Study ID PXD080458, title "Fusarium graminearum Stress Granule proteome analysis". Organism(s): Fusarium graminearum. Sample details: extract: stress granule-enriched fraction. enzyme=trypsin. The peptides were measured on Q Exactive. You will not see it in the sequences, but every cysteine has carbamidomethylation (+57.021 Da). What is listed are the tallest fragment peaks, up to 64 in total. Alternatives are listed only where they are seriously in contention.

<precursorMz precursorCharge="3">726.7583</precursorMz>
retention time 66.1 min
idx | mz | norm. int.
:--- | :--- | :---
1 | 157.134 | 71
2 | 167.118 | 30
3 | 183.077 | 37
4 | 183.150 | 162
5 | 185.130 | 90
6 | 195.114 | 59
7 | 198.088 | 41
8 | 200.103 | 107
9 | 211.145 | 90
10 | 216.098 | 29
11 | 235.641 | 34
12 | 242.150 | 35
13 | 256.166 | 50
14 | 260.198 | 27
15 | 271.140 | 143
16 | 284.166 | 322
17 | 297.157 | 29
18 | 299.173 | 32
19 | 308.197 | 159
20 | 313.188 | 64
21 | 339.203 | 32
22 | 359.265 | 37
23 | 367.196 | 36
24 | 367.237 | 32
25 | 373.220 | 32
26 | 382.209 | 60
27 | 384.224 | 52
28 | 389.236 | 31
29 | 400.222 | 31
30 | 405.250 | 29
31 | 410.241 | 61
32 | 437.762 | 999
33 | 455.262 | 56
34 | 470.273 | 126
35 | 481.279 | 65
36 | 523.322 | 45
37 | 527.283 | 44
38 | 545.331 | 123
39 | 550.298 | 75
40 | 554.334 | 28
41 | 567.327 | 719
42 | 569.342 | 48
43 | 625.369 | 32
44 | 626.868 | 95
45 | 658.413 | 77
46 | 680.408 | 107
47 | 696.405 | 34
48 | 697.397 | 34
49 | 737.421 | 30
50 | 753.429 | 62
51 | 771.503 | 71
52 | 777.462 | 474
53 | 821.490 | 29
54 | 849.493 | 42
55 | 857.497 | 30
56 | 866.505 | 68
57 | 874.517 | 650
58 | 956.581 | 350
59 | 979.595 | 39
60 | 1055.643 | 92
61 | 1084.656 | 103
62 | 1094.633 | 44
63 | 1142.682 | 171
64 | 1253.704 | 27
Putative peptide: AQALALQGLIDPLPPLPPPTR (prob. 99%)
Theoretical neutral mass: 2177.2572 Da | Matched intensity: 75% | Bonds covered: 15 of 20 | Residues the ladder does not order: A1-Q2, L6-Q7, P12-L13, P19-R21
Peak identities:
mz,ion
157.13,internal AL-CO
167.12,internal PP-CO
183.08,b2-NH3
183.15,internal PL-CO
185.13,internal AL
195.11,internal PP
200.10,b2
211.15,internal PL
235.64,y4(2+)
242.15,internal LQ
256.17,internal ALA
271.14,b3
284.17,y5(2+)
299.17,internal LQG
308.20,internal PLP
313.19,internal QAL
367.20,b4-NH3
373.22,y3
384.22,b4
389.24,y7(2+)
405.25,internal PLPP
437.76,y8(2+)
455.26,b5
470.27,y4
550.30,y5-NH3
567.33,y5
680.41,y6
696.41,b7
753.43,b8
777.46,y7
857.50,y8-NH3
866.51,b9
874.52,y8
979.60,b10
1084.66,y10
1094.63,b11